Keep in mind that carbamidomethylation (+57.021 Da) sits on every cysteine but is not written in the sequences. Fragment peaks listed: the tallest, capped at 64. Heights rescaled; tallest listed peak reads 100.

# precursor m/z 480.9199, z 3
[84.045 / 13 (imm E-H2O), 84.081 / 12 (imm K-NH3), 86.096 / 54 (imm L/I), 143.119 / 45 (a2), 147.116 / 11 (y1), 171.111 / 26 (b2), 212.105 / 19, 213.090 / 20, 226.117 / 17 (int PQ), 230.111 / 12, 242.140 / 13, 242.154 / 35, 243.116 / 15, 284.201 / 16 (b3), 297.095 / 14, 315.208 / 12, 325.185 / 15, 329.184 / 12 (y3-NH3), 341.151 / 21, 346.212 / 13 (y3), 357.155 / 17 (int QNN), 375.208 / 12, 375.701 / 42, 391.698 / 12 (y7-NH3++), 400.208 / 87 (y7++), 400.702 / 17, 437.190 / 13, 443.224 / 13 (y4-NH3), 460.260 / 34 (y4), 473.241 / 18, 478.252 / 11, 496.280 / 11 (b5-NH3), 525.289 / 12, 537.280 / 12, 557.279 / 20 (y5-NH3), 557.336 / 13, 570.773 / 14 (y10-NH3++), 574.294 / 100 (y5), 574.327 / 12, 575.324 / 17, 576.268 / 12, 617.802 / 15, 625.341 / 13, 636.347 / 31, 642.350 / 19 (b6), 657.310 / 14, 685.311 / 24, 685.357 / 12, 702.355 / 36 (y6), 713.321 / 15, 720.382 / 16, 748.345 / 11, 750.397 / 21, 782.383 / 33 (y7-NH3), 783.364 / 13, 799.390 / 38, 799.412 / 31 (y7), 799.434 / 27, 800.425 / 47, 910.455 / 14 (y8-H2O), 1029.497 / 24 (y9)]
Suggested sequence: GLLQTEPQNNQAK [99%]
Modifications: none
Formula: C60H101N19O22
Share of listed intensity explained: 51%
Backbone bonds with an ion: 9 of 12
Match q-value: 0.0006
Measured neutral mass: 1439.738 Da

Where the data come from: Organism(s): Homo sapiens. For digestion, trypsin was used. Measured on TripleTOF 5600.